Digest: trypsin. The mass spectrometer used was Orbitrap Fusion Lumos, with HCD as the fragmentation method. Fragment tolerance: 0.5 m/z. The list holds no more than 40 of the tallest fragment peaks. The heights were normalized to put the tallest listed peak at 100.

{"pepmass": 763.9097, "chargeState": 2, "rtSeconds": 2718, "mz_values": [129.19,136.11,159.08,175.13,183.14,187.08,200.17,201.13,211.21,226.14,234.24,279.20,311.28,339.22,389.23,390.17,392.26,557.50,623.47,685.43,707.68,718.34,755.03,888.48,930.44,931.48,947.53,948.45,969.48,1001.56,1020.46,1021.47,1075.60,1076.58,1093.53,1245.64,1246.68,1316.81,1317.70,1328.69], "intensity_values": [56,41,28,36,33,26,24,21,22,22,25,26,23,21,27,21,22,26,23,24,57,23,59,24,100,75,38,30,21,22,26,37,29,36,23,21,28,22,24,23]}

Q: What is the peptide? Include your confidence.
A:
#1 IPAGLQSMNQALQR - almost certain, 99%

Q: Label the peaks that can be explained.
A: y1 175.13; a2 183.14; b2 211.21; a4 311.28; b4 339.22; y11++ 623.47; y13++ 707.68; precursor-H2O++ 755.03; y8-NH3 930.44; y8-NH3 M+1 931.48; y8 947.53; y9 1075.60; b11-H2O 1093.53; y11 1245.64; y12 1316.81

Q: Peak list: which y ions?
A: y1, y8, y9, y11, y12 and y13.

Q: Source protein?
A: Rab-like protein 6 (Rabl6, Q5U3K5), residues 21 to 34.

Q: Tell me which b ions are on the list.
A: b2 and b4.

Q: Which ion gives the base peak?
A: That peak, m/z 930.44, is y8-NH3: the last 8 residues (SMNQALQR), charge 1+ after loss of ammonia.